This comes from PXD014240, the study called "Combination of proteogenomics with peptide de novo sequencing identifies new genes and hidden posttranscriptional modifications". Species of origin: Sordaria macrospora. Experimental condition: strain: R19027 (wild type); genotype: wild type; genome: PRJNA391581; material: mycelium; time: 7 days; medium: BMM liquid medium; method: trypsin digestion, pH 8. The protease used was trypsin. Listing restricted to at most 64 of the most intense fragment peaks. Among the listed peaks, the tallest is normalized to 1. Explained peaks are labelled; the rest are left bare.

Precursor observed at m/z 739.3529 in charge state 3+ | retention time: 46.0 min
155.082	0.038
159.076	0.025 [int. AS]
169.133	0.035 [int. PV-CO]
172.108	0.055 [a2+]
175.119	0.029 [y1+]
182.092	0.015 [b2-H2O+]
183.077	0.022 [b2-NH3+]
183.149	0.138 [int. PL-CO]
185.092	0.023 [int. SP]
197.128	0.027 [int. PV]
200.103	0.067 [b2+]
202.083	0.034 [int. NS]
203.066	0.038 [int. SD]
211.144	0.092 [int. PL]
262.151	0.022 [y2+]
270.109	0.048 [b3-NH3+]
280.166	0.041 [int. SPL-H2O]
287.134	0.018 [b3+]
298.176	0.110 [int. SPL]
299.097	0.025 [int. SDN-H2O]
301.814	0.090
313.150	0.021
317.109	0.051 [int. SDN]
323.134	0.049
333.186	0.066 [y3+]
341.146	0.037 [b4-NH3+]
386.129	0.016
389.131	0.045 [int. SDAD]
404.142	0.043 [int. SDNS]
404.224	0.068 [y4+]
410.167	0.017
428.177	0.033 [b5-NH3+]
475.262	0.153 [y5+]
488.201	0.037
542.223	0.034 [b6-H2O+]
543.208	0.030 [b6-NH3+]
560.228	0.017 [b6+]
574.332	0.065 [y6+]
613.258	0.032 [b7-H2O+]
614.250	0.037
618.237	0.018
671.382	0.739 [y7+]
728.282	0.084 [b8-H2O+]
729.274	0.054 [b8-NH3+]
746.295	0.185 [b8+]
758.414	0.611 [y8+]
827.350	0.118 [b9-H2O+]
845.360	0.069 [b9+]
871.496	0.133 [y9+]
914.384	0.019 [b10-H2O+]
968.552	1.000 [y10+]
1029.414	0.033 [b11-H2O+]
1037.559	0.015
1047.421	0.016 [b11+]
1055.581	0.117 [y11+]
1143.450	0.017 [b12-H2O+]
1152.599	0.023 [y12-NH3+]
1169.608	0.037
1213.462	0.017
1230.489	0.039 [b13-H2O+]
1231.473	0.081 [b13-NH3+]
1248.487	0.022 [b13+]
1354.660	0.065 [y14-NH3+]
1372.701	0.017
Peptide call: QASASDADVSDNSPLSPVAAASR (99%)
PTMs: none
Elemental formula: C89H146N28O38
Mass error: +0.7 ppm
Matched intensity: 92%
Bonds covered: 17 of 22
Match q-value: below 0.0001
Protein match: mitogen-activated protein kinase kinase (SMACR_01279, A0A8S8ZUP6)
Protein positions: 343-365
Taxon: Sordaria macrospora
Measured neutral mass: 2215.037 Da
Order not shown by the fragments: Q1-A2, A4-D6, A7-D8, S10-D11